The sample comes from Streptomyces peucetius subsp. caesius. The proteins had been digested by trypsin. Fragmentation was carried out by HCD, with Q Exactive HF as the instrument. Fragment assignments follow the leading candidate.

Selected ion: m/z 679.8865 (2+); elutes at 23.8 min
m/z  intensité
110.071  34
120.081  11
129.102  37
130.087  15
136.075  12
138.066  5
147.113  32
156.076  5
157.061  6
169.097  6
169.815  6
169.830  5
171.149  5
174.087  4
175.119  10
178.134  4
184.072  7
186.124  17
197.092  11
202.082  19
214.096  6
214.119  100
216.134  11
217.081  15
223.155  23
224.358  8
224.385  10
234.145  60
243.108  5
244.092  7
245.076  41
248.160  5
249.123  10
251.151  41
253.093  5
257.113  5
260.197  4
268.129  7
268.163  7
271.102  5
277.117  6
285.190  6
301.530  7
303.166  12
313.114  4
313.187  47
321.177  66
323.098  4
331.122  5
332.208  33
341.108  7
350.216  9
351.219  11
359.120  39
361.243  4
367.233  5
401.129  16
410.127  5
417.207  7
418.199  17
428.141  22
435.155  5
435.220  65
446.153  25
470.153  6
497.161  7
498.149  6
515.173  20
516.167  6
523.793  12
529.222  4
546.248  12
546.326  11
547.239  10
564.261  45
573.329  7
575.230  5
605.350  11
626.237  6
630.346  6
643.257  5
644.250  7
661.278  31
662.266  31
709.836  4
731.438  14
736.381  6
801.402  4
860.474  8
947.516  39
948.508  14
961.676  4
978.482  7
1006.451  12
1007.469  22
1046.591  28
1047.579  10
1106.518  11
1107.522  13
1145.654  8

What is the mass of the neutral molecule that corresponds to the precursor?
1357.758 Da, found by subtracting 1.00728 from the m/z and multiplying the difference by 2.

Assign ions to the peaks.
  147.113 y1 +K
  260.197 y2 +L
  361.243 y3 +T
  546.326 y5 +GQ
  731.438 y7 +GK
  860.474 y8 +E
  947.516 y9 +S
  1046.591 y10 +V
  523.793 y10²⁺
  1145.654 y11 +V
  573.329 y11²⁺
  630.346 y12²⁺ +N
  214.119 b2 +VN
  313.187 b3 +V
  129.102 y1-H2O
  130.087 y1-NH3
  197.092 b2-NH3
  186.124 a2
  285.190 a3

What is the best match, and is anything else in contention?
VNVVSEGKGQTLK, probability 99%

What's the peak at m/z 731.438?
The ion y7 gives the peak at m/z 731.438; it corresponds to the last 7 residues (GKGQTLK), charge 1+.

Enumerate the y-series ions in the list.
y1, y2, y3, y5, y7, y8, y9, y10, y11 and y12.

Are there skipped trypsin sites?
1, located after K8.